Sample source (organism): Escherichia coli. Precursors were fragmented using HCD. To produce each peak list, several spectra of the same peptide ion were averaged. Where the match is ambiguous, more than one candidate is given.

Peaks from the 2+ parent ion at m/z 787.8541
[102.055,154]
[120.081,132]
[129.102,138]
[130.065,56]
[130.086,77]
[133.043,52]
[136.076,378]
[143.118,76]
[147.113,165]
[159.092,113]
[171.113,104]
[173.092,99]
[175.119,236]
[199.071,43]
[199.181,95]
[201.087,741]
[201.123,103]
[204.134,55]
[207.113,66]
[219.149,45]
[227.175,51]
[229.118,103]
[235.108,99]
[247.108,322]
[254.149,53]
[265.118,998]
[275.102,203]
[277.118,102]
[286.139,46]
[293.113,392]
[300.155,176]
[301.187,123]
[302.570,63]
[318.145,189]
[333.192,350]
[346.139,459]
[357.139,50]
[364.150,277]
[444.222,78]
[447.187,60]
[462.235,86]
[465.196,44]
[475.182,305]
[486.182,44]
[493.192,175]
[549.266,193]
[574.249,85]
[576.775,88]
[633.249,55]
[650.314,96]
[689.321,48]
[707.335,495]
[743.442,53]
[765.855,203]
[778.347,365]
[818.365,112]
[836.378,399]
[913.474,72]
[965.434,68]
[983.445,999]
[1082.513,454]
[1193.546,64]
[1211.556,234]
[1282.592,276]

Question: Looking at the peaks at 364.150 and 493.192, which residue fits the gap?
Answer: Between the peaks lies a gap of 129.042, matching glutamate (E), for which the residue mass is 129.043.

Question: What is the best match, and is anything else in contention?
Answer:
#1 EYAEVFEGTSEWK: 99%

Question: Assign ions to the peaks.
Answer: 102.055 a1; 120.081 F immonium; 129.102 y1-H2O; 130.086 y1-NH3; 136.076 Y immonium; 147.113 y1; 159.092 W immonium; 173.092 internal-AE-CO; 201.087 internal-AE; 201.123 internal-EV-CO; 207.113 internal-YA-CO; 229.118 internal-EV; 235.108 internal-YA; 265.118 a2; 275.102 b2-H2O; 277.118 internal-FE; 293.113 b2; 300.155 internal-AEV; 333.192 y2; 346.139 b3-H2O; 364.150 b3; 444.222 y3-H2O; 462.235 y3; 465.196 a4; 475.182 b4-H2O; 493.192 b4; 549.266 y4; 574.249 b5-H2O; 650.314 y5; 689.321 y6-H2O; 707.335 y6; 818.365 y7-H2O; 836.378 y7; 965.434 y8-H2O; 983.445 y8; 1082.513 y9; 1193.546 y10-H2O; 1211.556 y10; 1282.592 y11

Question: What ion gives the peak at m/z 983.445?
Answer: m/z 983.445 is labelled y8, which refers to the last 8 residues (FEGTSEWK), charge 1+.

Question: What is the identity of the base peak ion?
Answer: That's y8 at m/z 983.445, in other words the last 8 residues (FEGTSEWK), charge 1+.

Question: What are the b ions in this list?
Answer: b2, b3 and b4.

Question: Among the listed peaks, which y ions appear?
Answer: y1, y2, y3, y4, y5, y6, y7, y8, y9, y10 and y11.